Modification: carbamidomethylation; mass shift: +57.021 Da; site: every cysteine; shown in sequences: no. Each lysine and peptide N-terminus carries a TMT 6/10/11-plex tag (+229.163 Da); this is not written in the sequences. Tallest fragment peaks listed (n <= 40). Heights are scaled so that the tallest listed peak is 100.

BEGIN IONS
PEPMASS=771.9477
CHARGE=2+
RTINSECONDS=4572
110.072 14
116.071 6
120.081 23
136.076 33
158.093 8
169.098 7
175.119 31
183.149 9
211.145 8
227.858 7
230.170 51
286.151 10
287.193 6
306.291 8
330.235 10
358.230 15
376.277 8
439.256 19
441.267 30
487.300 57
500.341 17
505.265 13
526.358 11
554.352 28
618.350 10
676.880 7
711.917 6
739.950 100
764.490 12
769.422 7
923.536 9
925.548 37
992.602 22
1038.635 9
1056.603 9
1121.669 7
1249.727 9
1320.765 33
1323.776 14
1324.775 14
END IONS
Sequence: GAM[Oxidation]IPLLDLAQR (99%)
Modifications: oxidation on M3 | Formula: C65[13C]4H120N17[15N]O19S | Monoisotopic mass: 1541.8802 Da | Explained intensity: 66% | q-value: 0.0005 | Source protein: GH08937p (ND-24, Q7JYN2) | Residues: 97-108 | Organism: Drosophila melanogaster | Neutral mass: 1541.881 Da
Annotation: [(175.119, "y1 +R"), (487.300, "y4 +LAQ"), (925.548, "y8"), (1038.635, "y9 +I"), (287.193, "b1 +G"), (358.230, "b2 +A"), (505.265, "b3 +M[Oxidation]"), (618.350, "b4 +I"), (1056.603, "b8"), (158.093, "y1-17"), (286.151, "y2-17"), (1121.669, "y10-64"), (441.267, "b3-64"), (554.352, "b4-64"), (764.490, "b6-64"), (992.602, "b8-64"), (330.235, "a2"), (739.950, "precursor-64^2"), (439.256, "int PLLD"), (230.170, "intact tag")]

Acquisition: The sample originates from Drosophila melanogaster. Conditions of this sample: extract: iPOND streptavidin pull-down of EdU-labelled nascent chromatin; multiplexed conditions: EdU pulse and thymidine chase replicates. Digested with trypsin. Ion dissociation was performed by HCD.